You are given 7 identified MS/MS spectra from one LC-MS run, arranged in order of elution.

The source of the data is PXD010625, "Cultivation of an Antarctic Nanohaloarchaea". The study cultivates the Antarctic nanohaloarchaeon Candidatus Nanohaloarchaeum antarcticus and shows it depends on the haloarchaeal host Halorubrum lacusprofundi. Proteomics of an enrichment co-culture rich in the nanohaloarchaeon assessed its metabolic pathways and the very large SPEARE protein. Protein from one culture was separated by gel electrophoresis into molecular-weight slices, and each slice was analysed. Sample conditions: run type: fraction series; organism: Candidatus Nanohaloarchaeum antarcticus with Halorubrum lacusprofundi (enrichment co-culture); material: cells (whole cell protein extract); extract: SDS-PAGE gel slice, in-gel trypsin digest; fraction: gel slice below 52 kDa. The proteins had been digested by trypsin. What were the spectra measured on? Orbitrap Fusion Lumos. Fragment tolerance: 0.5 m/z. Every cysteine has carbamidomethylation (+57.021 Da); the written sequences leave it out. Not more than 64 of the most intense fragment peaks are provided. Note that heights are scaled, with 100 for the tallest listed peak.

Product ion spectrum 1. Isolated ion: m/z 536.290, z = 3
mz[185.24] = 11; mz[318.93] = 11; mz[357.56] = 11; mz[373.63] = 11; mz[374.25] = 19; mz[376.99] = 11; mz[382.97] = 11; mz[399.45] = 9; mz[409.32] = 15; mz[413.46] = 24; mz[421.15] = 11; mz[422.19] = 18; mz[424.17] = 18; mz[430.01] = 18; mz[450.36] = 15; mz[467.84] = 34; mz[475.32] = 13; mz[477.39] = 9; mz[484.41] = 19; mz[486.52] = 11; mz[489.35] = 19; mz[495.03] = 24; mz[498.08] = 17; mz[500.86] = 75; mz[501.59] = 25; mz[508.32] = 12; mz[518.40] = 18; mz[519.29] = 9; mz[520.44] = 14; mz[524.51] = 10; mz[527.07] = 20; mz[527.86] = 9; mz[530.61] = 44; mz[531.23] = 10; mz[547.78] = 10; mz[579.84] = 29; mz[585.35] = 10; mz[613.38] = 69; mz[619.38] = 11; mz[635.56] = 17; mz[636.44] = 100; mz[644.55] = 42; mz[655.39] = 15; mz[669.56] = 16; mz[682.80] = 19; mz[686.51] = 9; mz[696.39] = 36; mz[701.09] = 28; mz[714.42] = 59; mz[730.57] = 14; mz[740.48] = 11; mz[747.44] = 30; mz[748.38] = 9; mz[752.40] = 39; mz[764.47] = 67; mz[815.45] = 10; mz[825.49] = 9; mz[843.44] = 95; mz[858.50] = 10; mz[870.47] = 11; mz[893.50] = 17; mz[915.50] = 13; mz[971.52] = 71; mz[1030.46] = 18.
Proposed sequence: LRDVETEQVSFRK, probability 0.99
Elemental formula: C69H115N21O23 | Explained intensity: 50% | Neutral mass: 1605.848 Da | Order not shown by the fragments: D3-V4, V9-S10, F11-K13
Fragment ions:
mz,ion
450.36,y3+
636.44,y5+
318.93,y5++
764.47,y6+
382.97,y6++
893.50,y7+
498.08,y8++
669.56,y11++
747.44,y12++
484.41,b4+
613.38,b5+
714.42,b6+
843.44,b7+
422.19,b7++
971.52,b8+
486.52,b8++
619.38,y5-NH3+
696.39,b6-H2O+
825.49,b7-H2O+
477.39,b8-H2O++
585.35,a5+
530.61,parent-H2O+++

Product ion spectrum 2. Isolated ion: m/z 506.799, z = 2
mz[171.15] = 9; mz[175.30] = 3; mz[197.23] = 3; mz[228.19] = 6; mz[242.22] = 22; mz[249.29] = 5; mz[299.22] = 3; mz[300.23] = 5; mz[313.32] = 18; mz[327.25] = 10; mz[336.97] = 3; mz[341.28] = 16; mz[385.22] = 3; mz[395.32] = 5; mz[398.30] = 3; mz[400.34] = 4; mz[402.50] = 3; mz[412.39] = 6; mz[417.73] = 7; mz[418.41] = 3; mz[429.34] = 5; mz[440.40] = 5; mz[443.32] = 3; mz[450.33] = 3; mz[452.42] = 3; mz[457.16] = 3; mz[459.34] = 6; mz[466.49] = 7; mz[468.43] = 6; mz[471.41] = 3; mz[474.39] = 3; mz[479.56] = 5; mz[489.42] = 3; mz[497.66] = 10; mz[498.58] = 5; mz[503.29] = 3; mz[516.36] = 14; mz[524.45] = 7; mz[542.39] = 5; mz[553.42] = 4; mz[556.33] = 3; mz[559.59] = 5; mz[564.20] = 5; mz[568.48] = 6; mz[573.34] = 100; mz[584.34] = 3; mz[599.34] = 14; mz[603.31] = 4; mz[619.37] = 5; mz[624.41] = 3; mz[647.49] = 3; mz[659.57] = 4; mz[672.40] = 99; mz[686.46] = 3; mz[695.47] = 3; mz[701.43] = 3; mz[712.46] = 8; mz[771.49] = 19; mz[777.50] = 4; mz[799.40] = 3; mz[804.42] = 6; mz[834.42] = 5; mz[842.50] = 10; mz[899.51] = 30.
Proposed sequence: IGAVVGGGGVAR, probability 0.99
Elemental formula: C43H77N15O13 | Explained intensity: 66% | Neutral mass: 1011.583 Da | Order not shown by the fragments: G8-A11
Fragment ions:
mz,ion
175.30,y1+
459.34,y5+
516.36,y6+
573.34,y7+
672.40,y8+
771.49,y9+
842.50,y10+
899.51,y11+
171.15,b2+
242.22,b3+
341.28,b4+
440.40,b5+
228.19,y2-H2O+
327.25,y3-H2O+
385.22,y4-NH3+
556.33,y7-NH3+
313.32,a4+
412.39,a5+
497.66,parent-H2O++

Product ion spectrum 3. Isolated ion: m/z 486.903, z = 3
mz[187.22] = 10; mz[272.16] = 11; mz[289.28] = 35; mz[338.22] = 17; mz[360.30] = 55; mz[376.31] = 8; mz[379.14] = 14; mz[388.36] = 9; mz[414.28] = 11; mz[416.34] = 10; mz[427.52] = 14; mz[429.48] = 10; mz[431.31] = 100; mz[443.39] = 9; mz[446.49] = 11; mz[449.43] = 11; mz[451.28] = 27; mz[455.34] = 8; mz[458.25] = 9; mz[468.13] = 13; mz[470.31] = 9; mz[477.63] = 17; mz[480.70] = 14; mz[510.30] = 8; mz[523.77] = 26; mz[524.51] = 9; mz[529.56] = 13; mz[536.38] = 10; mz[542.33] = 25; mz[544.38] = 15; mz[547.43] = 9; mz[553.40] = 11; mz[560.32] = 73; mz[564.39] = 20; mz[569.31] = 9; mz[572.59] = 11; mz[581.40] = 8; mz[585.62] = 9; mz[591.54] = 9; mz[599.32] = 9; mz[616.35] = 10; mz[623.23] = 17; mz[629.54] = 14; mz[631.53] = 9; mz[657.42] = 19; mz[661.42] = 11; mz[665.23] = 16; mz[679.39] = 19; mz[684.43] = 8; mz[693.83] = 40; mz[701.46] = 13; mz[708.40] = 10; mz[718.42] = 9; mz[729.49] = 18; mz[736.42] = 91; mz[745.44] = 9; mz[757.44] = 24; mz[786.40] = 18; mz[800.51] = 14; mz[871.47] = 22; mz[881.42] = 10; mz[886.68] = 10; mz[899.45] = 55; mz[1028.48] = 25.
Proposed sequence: AHELLDGYEAAGGR, probability 0.99
Elemental formula: C62H95N19O22 | Explained intensity: 51% | Neutral mass: 1457.687 Da | Order not shown by the fragments: A1-E3, G12-R14
Fragment ions:
mz,ion
289.28,y3+
360.30,y4+
431.31,y5+
560.32,y6+
338.22,b3+
451.28,b4+
564.39,b5+
679.39,b6+
736.42,b7+
899.45,b8+
1028.48,b9+
272.16,y3-NH3+
414.28,y5-NH3+
542.33,y6-H2O+
661.42,b6-H2O+
718.42,b7-H2O+
881.42,b8-H2O+
536.38,a5+

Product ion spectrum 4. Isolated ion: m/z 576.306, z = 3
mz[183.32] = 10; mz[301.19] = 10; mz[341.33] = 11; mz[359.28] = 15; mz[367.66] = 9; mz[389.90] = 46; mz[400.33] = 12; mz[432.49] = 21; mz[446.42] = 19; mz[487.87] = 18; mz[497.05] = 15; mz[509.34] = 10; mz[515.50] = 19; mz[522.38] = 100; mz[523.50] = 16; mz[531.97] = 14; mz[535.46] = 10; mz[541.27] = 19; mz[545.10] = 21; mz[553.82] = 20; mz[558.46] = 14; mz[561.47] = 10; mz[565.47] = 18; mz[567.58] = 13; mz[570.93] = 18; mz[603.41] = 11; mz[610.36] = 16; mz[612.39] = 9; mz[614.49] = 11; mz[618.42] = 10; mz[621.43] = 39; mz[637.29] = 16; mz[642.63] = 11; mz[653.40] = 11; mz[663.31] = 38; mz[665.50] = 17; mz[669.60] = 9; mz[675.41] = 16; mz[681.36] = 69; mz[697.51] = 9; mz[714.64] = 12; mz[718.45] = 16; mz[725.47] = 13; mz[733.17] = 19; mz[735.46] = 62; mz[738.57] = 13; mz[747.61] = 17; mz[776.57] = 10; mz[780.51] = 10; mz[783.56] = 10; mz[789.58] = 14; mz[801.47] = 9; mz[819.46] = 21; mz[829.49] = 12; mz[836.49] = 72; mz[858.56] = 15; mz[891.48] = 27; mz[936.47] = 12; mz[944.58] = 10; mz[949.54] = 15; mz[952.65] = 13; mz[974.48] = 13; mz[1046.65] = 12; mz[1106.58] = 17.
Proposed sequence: AYHHTAPITNVYAIR, probability 0.99
Elemental formula: C79H119N23O21 | Explained intensity: 57% | Neutral mass: 1725.896 Da | Order not shown by the fragments: A1-H4, T5-A6, A13-R15
Fragment ions:
mz,ion
359.28,y3+
522.38,y4+
621.43,y5+
735.46,y6+
836.49,y7+
949.54,y8+
1046.65,y9+
509.34,b4+
681.36,b6+
389.90,b7++
891.48,b8+
446.42,b8++
497.05,b9++
1106.58,b10+
553.82,b10++
718.45,y6-NH3+
663.31,b6-H2O+
974.48,b9-H2O+
487.87,b9-H2O++
653.40,a6+
341.33,b6++ or y3-H2O+
603.41,b11++ or y5-H2O+
819.46,y7-NH3+ or y14-H2O++
523.50,y4+ isotope

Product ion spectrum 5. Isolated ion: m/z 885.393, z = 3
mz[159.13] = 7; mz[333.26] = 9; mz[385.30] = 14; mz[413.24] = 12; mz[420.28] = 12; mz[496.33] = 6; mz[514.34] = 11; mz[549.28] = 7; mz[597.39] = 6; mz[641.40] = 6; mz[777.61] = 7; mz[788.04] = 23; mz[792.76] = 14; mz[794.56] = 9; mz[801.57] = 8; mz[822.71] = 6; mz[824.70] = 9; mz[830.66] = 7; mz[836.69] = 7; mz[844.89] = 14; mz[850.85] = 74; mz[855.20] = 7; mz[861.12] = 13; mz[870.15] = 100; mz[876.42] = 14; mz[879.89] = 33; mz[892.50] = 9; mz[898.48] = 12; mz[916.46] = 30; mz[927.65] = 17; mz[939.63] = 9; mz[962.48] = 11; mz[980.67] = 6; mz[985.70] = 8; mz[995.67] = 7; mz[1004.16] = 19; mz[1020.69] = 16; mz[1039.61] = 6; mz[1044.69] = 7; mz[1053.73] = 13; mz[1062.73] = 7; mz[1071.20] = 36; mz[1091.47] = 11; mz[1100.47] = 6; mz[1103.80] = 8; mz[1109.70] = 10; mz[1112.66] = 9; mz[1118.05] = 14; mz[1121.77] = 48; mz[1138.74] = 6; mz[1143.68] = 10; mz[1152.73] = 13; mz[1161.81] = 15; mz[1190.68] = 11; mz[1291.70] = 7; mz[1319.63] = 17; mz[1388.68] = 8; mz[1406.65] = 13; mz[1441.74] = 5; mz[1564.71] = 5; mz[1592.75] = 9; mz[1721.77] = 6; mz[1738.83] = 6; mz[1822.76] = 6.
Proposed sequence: FGAHTTADDPTVYRDDDEVESWK, probability 0.99
Elemental formula: C115H164N30O43 | Explained intensity: 57% | Neutral mass: 2653.157 Da | Order not shown by the fragments: F1-H4, A7-D8, P10-V12, Y13-D15, W22-K23
Fragment ions:
mz,ion
333.26,y2+
420.28,y3+
549.28,y4+
777.61,y6+
892.50,y7+
1441.74,y11+
1738.83,y14+
870.15,y14++
927.65,y15++
1020.69,y17++
1071.20,y18++
1121.77,y19++
413.24,b4+
514.34,b5+
801.57,b8+
916.46,b9+
824.70,b15++
939.63,b17++
1004.16,b18++
1053.73,b19++
1118.05,b20++
1161.81,b21++
1721.77,y14-NH3+
861.12,y14-H2O++
1112.66,y19-H2O++
496.33,b5-H2O+
597.39,b6-H2O+
898.48,b9-H2O+
1044.69,b19-H2O++
1152.73,b21-H2O++
385.30,a4+
159.13,W immonium

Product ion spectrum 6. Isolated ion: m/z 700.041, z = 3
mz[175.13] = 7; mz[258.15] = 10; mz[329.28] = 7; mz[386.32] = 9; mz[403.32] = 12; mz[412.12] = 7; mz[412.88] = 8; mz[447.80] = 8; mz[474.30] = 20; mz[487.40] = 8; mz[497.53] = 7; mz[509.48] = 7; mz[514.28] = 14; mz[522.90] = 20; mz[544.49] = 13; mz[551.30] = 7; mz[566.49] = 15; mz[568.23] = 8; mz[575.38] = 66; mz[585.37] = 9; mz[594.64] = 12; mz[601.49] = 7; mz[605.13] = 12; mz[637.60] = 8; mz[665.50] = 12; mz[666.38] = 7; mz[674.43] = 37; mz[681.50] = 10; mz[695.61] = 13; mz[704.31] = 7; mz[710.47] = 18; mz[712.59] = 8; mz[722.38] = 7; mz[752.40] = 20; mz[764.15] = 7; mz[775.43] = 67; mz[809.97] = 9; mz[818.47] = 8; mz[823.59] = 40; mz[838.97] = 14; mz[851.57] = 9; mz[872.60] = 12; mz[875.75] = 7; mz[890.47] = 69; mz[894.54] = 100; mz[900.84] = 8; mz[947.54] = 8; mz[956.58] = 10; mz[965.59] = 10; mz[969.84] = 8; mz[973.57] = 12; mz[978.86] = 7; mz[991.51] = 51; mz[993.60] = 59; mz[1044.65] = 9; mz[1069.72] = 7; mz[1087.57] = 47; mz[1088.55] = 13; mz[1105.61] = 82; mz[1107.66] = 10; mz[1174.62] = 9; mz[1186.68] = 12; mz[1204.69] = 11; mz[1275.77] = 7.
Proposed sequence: AADAGKPVLAVNTDTVTAIDR, probability 0.99
Elemental formula: C89H152N26O32 | Explained intensity: 66% | Neutral mass: 2097.101 Da | Order not shown by the fragments: G5-K6, P7-V8, I19-D20
Fragment ions:
mz,ion
175.13,y1+
403.32,y3+
474.30,y4+
575.38,y5+
674.43,y6+
775.43,y7+
890.47,y8+
991.51,y9+
1105.61,y10+
1204.69,y11+
1275.77,y12+
978.86,y19++
258.15,b3+
329.28,b4+
514.28,b6+
710.47,b8+
823.59,b9+
894.54,b10+
447.80,b10++
993.60,b11+
497.53,b11++
1107.66,b12+
605.13,b13++
973.57,y9-H2O+
544.49,y10-H2O++
1186.68,y11-H2O+
386.32,b5+ or y3-NH3+

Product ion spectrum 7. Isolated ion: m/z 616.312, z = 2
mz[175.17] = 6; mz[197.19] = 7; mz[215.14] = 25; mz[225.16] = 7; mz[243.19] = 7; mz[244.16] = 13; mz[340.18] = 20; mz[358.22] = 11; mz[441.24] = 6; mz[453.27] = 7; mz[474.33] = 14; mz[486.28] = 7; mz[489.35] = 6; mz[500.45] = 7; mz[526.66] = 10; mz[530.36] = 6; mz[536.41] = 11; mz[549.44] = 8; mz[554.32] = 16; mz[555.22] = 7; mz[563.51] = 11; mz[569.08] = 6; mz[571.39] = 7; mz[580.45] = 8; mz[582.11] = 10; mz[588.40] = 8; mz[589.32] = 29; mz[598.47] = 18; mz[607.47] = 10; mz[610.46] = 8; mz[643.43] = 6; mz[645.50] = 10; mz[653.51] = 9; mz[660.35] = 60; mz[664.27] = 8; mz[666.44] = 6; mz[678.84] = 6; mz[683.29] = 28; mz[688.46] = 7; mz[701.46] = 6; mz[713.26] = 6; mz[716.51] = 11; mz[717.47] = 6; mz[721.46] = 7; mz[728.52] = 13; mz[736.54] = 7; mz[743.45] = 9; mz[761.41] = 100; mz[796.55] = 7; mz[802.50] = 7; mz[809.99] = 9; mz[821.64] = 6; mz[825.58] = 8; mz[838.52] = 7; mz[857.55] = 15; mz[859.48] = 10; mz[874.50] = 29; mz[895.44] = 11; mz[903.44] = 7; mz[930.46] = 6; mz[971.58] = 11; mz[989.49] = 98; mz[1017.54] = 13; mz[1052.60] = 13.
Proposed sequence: EIDLTADEIGR, probability 0.99
Elemental formula: C51H86N14O21 | Explained intensity: 57% | Neutral mass: 1230.609 Da | Order not shown by the fragments: E1-I2, E8-G10
Fragment ions:
mz,ion
175.17,y1+
474.33,y4+
589.32,y5+
660.35,y6+
761.41,y7+
874.50,y8+
989.49,y9+
243.19,b2+
358.22,b3+
571.39,y5-H2O+
743.45,y7-H2O+
857.55,y8-NH3+
971.58,y9-H2O+
225.16,b2-H2O+
340.18,b3-H2O+
453.27,b4-H2O+
554.32,b5-H2O+
859.48,a8+
215.14,a2+ or y2-NH3+
607.47,parent-H2O++
555.22,b5-H2O+ isotope